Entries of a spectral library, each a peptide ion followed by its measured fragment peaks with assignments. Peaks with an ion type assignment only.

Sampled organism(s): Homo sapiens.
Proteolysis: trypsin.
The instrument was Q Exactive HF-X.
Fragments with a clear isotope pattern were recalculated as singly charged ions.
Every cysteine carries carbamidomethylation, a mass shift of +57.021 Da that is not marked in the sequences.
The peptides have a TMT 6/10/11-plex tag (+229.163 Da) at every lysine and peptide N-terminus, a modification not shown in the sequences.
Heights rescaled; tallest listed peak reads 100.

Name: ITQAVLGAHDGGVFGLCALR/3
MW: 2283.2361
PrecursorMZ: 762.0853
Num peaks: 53
110.0712 100 immonium H
120.0807 8 immonium F
133.0429 4 immonium C(cam)
158.0923 5 y1-NH3
171.1126 4 internal AV
175.1189 33 y1
181.1082 10 internal AH-CO
209.1031 7 internal AH
230.1133 5 internal TQ
230.1701 47 tag ion
253.0930 25 internal HD
266.1247 5 internal GAH
271.1762 5 y2-NH3
301.1503 8 internal TQA
315.2591 14 a1
343.2539 21 b1
345.1583 4 internal LCA
359.2393 4 y3
367.1358 5 internal HDGG
381.1513 8 internal GAHD
444.3015 10 b2
502.2438 4 y4-NH3
519.2706 5 y4
554.3502 6 b3-H2O
572.3602 38 b3
615.4030 8 a4
643.3973 88 b4
689.3760 15 y6
714.4712 8 a5
742.4660 65 b5
836.4445 28 y7
855.5503 22 b6
912.5717 41 b7
935.5130 7 y8
955.6140 5 a8
983.6090 26 b8
992.5339 11 y9
1049.5562 69 y10
1092.6727 5 a9
1120.6669 6 b9
1146.5634 4 y11-H2O
1164.5819 53 y11
1235.6948 14 b10
1292.7155 10 b11
1301.6394 26 y12
1349.7369 20 b12
1372.6798 5 y13
1420.8110 9 a13
1429.6989 15 y14
1448.8032 8 b13
1542.7822 8 y15
1652.8975 6 b15
2284.2407 16 p
Confidence: confident, 99%

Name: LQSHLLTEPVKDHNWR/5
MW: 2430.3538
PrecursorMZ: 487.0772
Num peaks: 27
102.0549 13 immonium E
110.0712 85 immonium H
175.1190 51 y1
230.1703 64 tag ion
315.2594 10 a1
343.2542 19 b1
361.1984 14 y2
471.3132 30 b2
475.2410 30 y3
540.3345 11 b3-H2O
558.3436 46 b3
612.2998 49 y4
667.4087 96 a4
669.4142 17 internal PVKD
677.3932 18 b4-H2O
695.4038 100 b4
808.4879 45 b5
921.5709 18 b6
1004.6090 41 b7-H2O
1084.5844 38 y6
1133.6522 12 b8-H2O
1151.6626 11 b8
1183.6547 15 y7
1280.7062 87 y8
1329.7747 10 b10-H2O
1409.7505 10 y9
1510.7979 19 y10
Confidence: confident, 99%

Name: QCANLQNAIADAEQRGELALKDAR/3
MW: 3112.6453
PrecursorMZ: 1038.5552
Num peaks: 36
175.1190 6 y1
230.1703 17 tag ion
246.1562 44 y2
330.2337 5 a1
358.2287 9 b1
490.2646 2 a2
518.2592 4 b2
561.3018 1 a3
589.2964 3 b3
703.3399 7 b4
788.4285 1 a5
816.4247 5 b5
944.4828 4 b6
1015.6484 2 y7
1058.5253 3 b7
1129.5615 6 b8
1201.7128 3 y9
1242.6440 2 b9
1428.7096 6 b11
1468.8452 3 y11-NH3
1485.8708 8 y11
1668.9255 6 y13-NH3
1685.9507 27 y13
1872.0153 1 y15
2170.1838 2 y18
2298.2378 2 y19
2411.3223 2 y20
2525.3638 3 y21
2596.4021 3 y22
2739.4128 2 y23-NH3
2753.4775 1 b21
2756.4321 6 y23
2851.4792 4 b22-NH3
2868.5024 19 b22
2939.5332 2 b23
3113.6560 100 p
Confidence: confident, 99%

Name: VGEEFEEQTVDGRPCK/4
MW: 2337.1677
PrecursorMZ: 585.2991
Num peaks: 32
101.0708 6 immonium Q
102.0549 34 immonium E
120.0808 79 immonium F
230.1702 51 tag ion
277.1186 7 internal EF
301.2435 5 a1
329.2384 12 b1
376.2755 23 y1
386.2598 10 b2
487.3076 9 a3
515.3026 37 b3
536.3072 6 y2
616.3503 21 a4
626.3293 6 b4-H2O
633.3608 37 y3
636.3403 6 y9-H2O²⁺
644.3451 70 b4
763.4189 15 a5
791.4139 37 b5
846.4811 100 y5
892.4600 13 a6
920.4567 26 b6
961.5081 53 y6
1049.4991 7 b7
1060.5767 36 y7
1161.6245 64 y8
1272.6589 22 y9-NH3
1289.6857 49 y9
1400.7139 13 y10-H2O
1418.7260 23 y10
1529.7532 7 y11-H2O
1547.7683 6 y11
Confidence: confident, 99%

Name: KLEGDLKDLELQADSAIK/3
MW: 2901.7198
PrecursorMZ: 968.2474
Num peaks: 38
230.1702 35 tag ion
376.2755 24 y1
489.3594 7 y2
559.4324 2 a1
560.3968 3 y3
587.4279 7 b1
647.4288 16 y4
700.5121 2 b2
762.4561 4 y5
829.5549 4 b3
833.4930 6 y6
961.5520 3 y7
1001.6034 14 b5
1074.6361 5 y8
1203.6779 2 y9
1316.7610 5 y10
1431.7850 2 y11
1471.9446 5 b7
1586.9724 25 b8
1700.0562 4 b9
1789.0493 1 y12
1801.1040 4 a10
1829.0986 16 b10
1902.1318 9 y13
1914.1991 2 a11
1942.1833 6 b11
2042.2444 2 a12
2070.2412 8 b12
2074.1819 2 y15
2141.2817 2 b13
2256.3049 13 b14
2316.3057 3 y17
2325.3281 1 b15-H2O
2343.3411 3 b15
2396.3623 2 b16-H2O
2414.3770 4 b16
2527.4602 3 b17
2902.7302 100 p
Confidence: confident, 99%